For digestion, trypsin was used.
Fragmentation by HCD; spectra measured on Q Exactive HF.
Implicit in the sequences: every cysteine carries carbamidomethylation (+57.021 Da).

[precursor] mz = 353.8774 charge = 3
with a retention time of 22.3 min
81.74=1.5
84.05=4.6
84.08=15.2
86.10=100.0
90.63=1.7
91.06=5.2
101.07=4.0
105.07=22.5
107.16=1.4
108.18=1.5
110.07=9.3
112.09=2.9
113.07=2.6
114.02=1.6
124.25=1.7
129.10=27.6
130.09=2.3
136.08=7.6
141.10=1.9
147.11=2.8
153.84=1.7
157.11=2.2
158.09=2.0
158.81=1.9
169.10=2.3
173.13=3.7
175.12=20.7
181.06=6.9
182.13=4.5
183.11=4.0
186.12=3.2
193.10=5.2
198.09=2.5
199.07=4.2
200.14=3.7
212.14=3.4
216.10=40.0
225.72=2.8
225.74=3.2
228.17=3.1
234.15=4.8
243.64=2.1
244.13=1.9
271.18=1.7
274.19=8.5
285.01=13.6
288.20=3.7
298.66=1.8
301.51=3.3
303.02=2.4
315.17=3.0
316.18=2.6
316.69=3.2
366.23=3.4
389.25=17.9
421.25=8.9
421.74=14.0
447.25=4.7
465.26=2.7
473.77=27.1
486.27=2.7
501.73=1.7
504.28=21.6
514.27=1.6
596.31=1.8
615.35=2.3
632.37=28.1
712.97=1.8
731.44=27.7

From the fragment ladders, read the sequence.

Taking the precursor at m/z 353.8774 with its charge of 3+, we get a neutral mass of 1058.610 Da.

y series, C-terminal residue first, counted from water plus a proton (19.018):
y1 175.12: +156.10 = R
y2 288.20: +113.08 = L/I
y3 389.25: +101.05 = T
y4 504.28: +115.03 = D
y5 632.37: +128.09 = K
y6 731.44: +99.07 = V
From the last y ion to the intact peptide (MH+): 328.18 = an unresolved gap

Reading, N- to C-terminus: [328.18 Da]VKDTLR (unresolved stretches are given as masses). L stands for leucine or isoleucine, which have the same mass.

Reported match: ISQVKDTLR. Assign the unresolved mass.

Gap 328.18 -> ISQ (328.175)
Peptide mass: 1058.608 Da (calculated).

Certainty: 0.99
Annotated peaks: 84.05 Q-NH3 immonium, 84.08 K-NH3 immonium, 86.10 L/I immonium, 101.07 Q immonium, 112.09 R-NH3 immonium, 157.11 y1-H2O, 158.09 y1-NH3, 173.13 a2, 175.12 y1, 183.11 b2-H2O, 186.12 y3-H2O 2+, 198.09 int(SQ-H2O), 216.10 int(SQ), 228.17 int(VK), 243.64 y4-H2O 2+, 244.13 y4-NH3 2+, 271.18 y2-NH3, 288.20 y2, 315.17 int(SQV), 316.69 y5 2+, 366.23 y6 2+, 389.25 y3, 421.25 y7-H2O 2+, 421.74 y7-NH3 2+, 465.26 y8-NH3 2+, 473.77 y8 2+, 486.27 y4-H2O, 504.28 y4, 615.35 y5-NH3, 632.37 y5, 731.44 y6